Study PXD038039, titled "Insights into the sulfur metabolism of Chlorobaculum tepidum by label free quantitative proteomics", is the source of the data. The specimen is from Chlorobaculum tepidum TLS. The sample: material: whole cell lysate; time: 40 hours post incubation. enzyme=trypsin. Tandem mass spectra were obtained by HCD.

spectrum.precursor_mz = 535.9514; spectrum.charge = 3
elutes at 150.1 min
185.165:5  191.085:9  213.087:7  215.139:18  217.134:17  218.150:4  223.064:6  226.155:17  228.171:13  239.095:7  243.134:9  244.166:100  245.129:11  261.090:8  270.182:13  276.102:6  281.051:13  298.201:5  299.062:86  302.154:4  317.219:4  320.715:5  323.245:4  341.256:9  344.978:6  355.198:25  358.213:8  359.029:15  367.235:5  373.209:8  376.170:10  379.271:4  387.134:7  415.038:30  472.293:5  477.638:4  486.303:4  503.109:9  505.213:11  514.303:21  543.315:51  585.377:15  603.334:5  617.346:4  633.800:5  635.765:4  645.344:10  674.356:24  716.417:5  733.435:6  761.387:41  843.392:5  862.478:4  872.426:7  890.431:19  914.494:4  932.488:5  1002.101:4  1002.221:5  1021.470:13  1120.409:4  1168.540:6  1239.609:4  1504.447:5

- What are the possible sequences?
  VKLPFMESMGLEPK
Conf.: 0.99

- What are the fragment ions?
  y2	244.166
y3	373.209
y5	543.315
y6	674.356
y7	761.387
y8	890.431
y9	1021.470
y10	1168.540
b2	228.171
b3	341.256
b5	585.377
b6	716.417
b8	932.488
y2-H2O	226.155
y3-H2O	355.198
y8-H2O	872.426
b3-H2O	323.245
internal LE-CO	215.139
internal PF-CO	217.134
internal LE	243.134
internal PF	245.129
internal ME	261.090
internal SMG	276.102
internal MGL	302.154
internal LPF	358.213
internal PFM	376.170
internal PFME	505.213

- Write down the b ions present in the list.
  b2, b3, b5, b6 and b8.

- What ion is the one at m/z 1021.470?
  The peak at m/z 1021.470 comes from y9, that is, the last 9 residues (MESMGLEPK), charge 1+.